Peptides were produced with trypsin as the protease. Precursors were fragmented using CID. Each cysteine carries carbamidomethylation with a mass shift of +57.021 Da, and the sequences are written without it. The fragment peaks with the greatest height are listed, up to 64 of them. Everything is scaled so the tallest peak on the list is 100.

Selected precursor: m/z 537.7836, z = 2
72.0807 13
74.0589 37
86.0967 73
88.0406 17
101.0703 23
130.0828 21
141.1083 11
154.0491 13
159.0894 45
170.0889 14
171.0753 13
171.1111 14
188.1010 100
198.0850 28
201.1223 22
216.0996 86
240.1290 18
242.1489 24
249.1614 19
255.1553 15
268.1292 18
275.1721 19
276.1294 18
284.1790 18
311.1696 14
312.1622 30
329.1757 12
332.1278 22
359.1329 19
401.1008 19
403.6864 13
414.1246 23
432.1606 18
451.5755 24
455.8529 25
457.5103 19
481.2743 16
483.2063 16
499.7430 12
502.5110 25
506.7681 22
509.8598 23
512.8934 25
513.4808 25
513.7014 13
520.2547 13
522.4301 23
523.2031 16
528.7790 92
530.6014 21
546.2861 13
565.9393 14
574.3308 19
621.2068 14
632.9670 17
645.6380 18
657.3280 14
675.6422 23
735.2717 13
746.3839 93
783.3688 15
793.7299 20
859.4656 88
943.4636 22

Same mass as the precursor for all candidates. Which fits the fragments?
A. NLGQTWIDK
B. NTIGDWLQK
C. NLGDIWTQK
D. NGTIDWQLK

Candidate B: NTIGDWLQK. b and y ions with a match: 0 for A, 6 for B, 1 for C and 1 for D.

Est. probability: 95%
Assignments: imm. T (74.0589), imm. L/I (86.0967), imm. D (88.0406), imm. Q (101.0703), imm. W (159.0894), int IG (171.1111), a(2) (188.1010), b(2)-H2O (198.0850), b(2) (216.0996), int LQ (242.1489), y(2) (275.1721), b(3)-H2O (311.1696), b(3) (329.1757), int GDW (359.1329), prec-H2O²⁺ (528.7790), y(4) (574.3308), y(6) (746.3839), b(7)-NH3 (783.3688), y(7) (859.4656)